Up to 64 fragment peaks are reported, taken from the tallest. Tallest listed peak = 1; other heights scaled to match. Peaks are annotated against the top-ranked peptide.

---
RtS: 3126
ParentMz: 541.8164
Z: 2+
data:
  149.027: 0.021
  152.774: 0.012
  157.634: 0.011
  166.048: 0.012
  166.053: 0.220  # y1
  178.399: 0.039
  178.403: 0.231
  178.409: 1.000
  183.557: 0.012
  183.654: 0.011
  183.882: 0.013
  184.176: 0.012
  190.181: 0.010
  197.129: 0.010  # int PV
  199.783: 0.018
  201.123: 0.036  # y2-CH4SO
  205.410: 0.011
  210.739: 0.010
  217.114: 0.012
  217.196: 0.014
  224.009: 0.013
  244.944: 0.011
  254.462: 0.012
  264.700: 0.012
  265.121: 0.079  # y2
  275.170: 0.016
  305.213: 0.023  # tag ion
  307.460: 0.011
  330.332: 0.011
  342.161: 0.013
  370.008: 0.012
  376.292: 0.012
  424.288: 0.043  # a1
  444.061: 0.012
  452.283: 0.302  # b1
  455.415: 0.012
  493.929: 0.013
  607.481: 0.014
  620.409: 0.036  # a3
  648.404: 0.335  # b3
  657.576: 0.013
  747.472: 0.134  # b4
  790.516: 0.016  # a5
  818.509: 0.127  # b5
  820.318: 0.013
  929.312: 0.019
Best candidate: (+304.21)-FPVVAVM(+15.99) - 98%
Modified residues: a TMTpro tag on the N-terminus and oxidation on M7
Precursor mass error: +1.5 ppm
Matched intensity: 45%
Cleavages seen: 5 of 6
Cleavage: one end was not made by the enzyme
Stretches of unproven order: P2-V3

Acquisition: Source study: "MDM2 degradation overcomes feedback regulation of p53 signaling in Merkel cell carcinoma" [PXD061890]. The biological source of the sample is Homo sapiens. Enzymatic digestion was performed using trypsin. Fragmentation was carried out by HCD, with Orbitrap Fusion Lumos as the instrument.